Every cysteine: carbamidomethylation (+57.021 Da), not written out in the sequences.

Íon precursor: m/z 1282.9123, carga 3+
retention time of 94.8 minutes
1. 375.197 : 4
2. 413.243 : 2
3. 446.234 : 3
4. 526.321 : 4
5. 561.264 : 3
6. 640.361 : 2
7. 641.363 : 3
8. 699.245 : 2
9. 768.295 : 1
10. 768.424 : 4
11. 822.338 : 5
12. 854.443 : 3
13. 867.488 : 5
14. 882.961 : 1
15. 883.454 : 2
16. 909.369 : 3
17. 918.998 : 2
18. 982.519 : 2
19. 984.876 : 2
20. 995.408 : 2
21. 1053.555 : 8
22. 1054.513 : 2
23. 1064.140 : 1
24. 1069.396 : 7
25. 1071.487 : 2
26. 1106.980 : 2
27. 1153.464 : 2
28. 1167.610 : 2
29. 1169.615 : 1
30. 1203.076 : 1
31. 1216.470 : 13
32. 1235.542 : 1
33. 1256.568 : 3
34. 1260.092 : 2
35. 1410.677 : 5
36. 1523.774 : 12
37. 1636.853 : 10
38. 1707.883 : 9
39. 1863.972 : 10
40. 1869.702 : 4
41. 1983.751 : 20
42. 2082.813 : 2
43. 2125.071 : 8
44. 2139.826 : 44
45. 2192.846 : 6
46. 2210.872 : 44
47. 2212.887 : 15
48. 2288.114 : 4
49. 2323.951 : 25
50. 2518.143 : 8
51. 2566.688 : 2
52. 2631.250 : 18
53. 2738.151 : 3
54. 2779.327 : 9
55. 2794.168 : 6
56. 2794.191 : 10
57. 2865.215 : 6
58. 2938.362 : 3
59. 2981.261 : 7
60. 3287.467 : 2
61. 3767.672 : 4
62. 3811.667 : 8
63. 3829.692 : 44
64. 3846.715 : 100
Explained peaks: y3 +NNK (375.197), y4 +A (446.234), y5 +D (561.264), y7 +NM(+15.99) (822.338), y8 +S (909.369), y9 +C (1069.396), y10 +F (1216.470), y15 (1869.702), y16 +N (1983.751), y17 +V (2082.813), y18 +G (2139.826), y19 +A (2210.872), y20 +I (2323.951), y25 (2794.168), y26 +A (2865.215), b4 (413.243), b5 +L (526.321), b6 +N (640.361), b7 +Q (768.424), b8 +V (867.488), b9 +D (982.519), b10 +A (1053.555), b12 +GG (1167.610), b14 +DQ (1410.677), b15 +I (1523.774), b16 +I (1636.853), b17 +A (1707.883), b19 +GV (1863.972), b21 +NM(+15.99) (2125.071), b22 +Y (2288.114), b24 +DD (2518.143), b25 +I (2631.250), b27 +FC (2938.362), y19-H2O (2192.846), y20-H2O^2 (1153.464), parent (3846.715)
Ranking:
1. LEGLLNQVDAGGDQIIAGVNM(+15.99)YDDIFCSNM(+15.99)DANNK - secure
Modifications: oxidation on M21 and oxidation on M30
Formula: C160H252N44O60S3

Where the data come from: The enzyme used for digestion was trypsin. MS/MS acquired on timsTOF Pro.